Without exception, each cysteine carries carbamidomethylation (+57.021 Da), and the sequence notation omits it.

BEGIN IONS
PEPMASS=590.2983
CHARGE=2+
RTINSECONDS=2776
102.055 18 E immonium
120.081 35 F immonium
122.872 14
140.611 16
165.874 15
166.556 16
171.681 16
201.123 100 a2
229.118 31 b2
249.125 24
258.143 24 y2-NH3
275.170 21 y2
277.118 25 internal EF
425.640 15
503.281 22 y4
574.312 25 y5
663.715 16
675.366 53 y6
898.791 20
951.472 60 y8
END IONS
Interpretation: VEFETALDQK (firm, 99%)
Calculated mass: 1178.5819 Da | Mass error: +0.1 ppm | Neutral mass: 1178.582 Da | Residues the ladder does not order: V1-E2, F3-E4, L7-D8, Q9-K10

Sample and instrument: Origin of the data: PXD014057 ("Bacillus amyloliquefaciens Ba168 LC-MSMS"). The sample analysed here came from Bacillus amyloliquefaciens. Experimental condition: strain: Ba168 (CGMCC 6462); material: culture supernatant proteins; medium: inorganic nitrogen medium (glucose, ammonium sulfate); time: 72 h; extract: ammonium sulfate precipitate, tryptic digest. Peptides were produced with trypsin as the protease. Measured on Q Exactive.